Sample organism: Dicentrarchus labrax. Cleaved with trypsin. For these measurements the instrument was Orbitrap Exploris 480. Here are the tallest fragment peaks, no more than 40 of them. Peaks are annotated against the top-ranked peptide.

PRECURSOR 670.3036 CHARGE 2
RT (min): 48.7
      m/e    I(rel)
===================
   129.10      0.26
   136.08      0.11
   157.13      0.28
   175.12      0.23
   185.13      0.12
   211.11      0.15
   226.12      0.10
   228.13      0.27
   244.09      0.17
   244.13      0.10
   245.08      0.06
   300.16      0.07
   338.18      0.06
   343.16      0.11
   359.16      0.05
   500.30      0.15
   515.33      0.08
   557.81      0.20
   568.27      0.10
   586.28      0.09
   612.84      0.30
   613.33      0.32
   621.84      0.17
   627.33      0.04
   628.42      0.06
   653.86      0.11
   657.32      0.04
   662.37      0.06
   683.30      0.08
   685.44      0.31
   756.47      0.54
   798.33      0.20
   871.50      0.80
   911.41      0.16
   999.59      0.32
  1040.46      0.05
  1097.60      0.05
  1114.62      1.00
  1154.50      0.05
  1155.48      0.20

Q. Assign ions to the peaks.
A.
a2	157.13
y1	175.12
y6	798.33
y9	1155.48
y7	911.41
b2	185.13
Imm-Y	136.08
y4	568.27
y5	683.30
b3	300.16
y2	338.18
y8	1040.46

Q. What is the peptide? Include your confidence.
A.
  ALDQ(+0.98)LDDTEYR, 0.99

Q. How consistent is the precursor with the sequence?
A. The deviation from the calculated m/z of 670.3042 is -1.0 ppm.

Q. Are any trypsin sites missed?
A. Zero.

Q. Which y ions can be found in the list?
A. y1, y2, y4, y5, y6, y7, y8 and y9.

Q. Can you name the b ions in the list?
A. b2 and b3.